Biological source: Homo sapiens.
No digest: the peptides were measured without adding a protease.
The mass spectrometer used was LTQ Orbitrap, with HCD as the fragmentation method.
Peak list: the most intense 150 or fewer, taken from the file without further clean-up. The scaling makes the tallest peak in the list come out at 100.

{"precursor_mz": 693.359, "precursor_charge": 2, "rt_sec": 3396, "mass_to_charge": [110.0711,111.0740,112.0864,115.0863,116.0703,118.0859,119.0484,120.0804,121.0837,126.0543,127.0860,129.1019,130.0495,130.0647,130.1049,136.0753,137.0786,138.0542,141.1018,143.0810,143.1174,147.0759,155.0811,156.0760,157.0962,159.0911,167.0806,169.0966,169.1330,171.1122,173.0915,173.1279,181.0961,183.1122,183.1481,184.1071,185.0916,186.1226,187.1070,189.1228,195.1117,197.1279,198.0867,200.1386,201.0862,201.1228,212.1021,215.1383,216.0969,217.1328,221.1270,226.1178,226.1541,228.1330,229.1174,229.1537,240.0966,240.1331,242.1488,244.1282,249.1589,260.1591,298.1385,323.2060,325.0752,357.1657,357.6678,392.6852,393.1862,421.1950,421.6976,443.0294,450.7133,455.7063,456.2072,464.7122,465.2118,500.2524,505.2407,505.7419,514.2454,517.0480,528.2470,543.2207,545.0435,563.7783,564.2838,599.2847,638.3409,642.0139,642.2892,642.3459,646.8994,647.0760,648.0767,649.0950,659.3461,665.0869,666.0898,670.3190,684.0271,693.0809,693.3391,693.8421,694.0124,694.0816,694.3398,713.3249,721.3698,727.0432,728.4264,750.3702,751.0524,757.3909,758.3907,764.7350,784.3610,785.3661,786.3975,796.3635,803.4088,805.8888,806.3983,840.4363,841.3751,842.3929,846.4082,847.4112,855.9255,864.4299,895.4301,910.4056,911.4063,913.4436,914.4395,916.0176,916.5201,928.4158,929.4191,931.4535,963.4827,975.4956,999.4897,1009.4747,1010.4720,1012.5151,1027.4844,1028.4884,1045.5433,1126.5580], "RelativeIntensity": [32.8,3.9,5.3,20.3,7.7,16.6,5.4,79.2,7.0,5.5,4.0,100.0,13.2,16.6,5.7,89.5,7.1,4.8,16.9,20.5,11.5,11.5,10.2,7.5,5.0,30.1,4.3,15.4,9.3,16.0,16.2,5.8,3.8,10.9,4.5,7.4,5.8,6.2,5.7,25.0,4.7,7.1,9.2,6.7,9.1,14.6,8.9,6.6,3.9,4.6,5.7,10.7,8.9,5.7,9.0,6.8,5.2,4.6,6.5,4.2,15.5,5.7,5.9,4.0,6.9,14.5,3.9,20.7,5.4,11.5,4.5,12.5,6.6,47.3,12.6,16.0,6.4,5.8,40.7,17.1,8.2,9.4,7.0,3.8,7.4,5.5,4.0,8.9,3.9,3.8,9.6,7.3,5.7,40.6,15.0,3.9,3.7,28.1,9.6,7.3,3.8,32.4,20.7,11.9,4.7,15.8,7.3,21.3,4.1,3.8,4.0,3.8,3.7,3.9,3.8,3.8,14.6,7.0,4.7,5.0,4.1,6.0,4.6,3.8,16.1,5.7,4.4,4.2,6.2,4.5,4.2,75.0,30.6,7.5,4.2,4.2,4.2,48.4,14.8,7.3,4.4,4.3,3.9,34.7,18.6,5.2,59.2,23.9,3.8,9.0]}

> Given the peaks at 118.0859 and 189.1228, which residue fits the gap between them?
With a residue mass of 71.0371, alanine (A) matches the gap of 71.0369.

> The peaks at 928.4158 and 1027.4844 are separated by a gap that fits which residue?
The distance between the peaks is 99.0686, which fits the residue mass of valine (V), 99.0684.

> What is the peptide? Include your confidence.
- NPPSM[Oxidation]VAAGSVVAAV [very likely]

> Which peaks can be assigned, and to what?
118.0859 y1
189.1228 y2
260.1591 y3
212.1021 b2
543.2207 b5
642.2892 b6
713.3249 b7
784.3610 b8
928.4158 b10
1027.4844 b11
1126.5580 b12
171.1122 y2-H2O
242.1488 y3-H2O
910.4056 b10-H2O
963.4827 b11-CH4SO
1009.4747 b11-H2O
184.1071 a2
999.4897 a11
198.0867 internal AGS-H2O
216.0969 internal AGS
226.1178 internal GSV-H2O
244.1282 internal GSV
528.2470 internal PPSM[Oxidation]V
599.2847 internal PPSM[Oxidation]VA
785.3661 b8 iso1
911.4063 b10-H2O iso1
929.4191 b10 iso1
1010.4720 b11-H2O iso1
1028.4884 b11 iso1

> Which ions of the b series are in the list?
b2, b5, b6, b7, b8, b10, b11 and b12.

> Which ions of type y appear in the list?
y1, y2 and y3.

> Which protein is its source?
G1/S-specific cyclin-D1 (CCND1, P24385), residues 198 to 212.

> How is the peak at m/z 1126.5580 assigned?
m/z 1126.5580 is due to b12, that is, the first 12 residues (NPPSMVAAGSVV), charge 1+.